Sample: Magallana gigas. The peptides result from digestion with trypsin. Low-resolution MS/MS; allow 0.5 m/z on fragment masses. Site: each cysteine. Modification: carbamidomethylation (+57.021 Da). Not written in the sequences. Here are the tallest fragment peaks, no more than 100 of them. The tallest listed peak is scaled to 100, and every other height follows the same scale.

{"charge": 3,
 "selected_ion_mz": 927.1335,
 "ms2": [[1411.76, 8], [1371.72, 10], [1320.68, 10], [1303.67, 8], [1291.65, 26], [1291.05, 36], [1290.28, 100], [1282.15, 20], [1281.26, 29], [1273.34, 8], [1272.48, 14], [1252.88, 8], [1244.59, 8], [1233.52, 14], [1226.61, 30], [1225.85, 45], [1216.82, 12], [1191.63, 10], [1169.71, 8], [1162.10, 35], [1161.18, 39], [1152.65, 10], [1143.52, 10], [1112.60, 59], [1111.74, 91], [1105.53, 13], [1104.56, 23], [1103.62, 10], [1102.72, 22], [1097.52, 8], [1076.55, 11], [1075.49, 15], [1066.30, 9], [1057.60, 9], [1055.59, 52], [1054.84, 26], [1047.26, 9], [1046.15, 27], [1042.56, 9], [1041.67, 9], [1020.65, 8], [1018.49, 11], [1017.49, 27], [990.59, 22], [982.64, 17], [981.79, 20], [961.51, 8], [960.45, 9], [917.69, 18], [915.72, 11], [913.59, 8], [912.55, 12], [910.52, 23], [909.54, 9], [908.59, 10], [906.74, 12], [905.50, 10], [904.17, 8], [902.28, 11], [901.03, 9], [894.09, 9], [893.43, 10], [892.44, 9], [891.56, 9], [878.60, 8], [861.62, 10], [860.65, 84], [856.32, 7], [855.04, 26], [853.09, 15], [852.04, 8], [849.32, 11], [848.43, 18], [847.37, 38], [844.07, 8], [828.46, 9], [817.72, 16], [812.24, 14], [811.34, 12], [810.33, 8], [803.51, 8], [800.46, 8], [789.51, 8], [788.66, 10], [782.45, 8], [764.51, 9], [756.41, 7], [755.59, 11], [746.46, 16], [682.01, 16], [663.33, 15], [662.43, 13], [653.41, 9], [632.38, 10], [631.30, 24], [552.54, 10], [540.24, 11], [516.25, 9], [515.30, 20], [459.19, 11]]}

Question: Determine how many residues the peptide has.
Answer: Residue count: 24.

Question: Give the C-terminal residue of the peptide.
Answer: Lysine, written K.

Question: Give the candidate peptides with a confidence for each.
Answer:
  TVEEVLEQFKVDEESGLTDEQVKK [almost certain, 99%]

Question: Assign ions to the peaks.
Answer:
1290.28 → y22++
1111.74 → y19++
860.65 → y22+++
1225.85 → y21++
1161.18 → y20++
847.37 → y7
1017.49 → y9 or b18++
631.30 → y5
910.52 → b16++ or b8-H2O
1104.56 → y10
990.59 → y17++
848.43 → y7 iso1
682.01 → y12++
746.46 → y6
853.09 → y15++
1075.49 → b9
1233.52 → y11
1105.53 → y10 iso1
459.19 → b4
540.24 → b5-H2O
1076.55 → b9 iso1
632.38 → y5 iso1
960.45 → y8
878.60 → b23+++
800.46 → b7
782.45 → b7-H2O

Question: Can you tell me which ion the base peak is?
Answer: The peak at m/z 1290.28 is the ion y22++, which here means the last 22 residues (EEVLEQFKVDEESGLTDEQVKK), charge 2+.